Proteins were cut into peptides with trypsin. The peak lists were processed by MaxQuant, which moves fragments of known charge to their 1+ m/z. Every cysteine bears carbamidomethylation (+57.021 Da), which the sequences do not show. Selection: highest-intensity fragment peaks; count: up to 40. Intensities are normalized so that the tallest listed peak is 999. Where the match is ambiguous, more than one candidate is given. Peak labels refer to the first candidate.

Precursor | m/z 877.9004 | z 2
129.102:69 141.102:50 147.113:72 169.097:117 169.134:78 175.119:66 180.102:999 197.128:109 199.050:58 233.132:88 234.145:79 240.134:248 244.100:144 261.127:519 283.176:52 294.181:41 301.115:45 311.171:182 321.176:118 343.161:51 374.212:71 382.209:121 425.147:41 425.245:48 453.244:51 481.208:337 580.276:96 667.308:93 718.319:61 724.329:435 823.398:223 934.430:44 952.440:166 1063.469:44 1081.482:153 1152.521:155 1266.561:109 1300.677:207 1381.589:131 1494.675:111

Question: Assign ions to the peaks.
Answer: y1 147.11; y2 234.15; y3 321.18; y4 481.21; y5 580.28; y6 667.31; y7 724.33; y8 823.40; y9 952.44; y10 1081.48; y11 1152.52; y12 1266.56; y13 1381.59; y14 1494.68; b2 261.13; b3 374.21; y1-H2O 129.10; y9-H2O 934.43; y10-H2O 1063.47; b2-CH4SO 197.13; a2 233.13; internal-N(deam)NA 301.12; internal-LN(deam)N 343.16

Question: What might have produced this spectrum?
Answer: IM(ox)LN(deam)NAEEVGSVCSSK
Certainty: 95%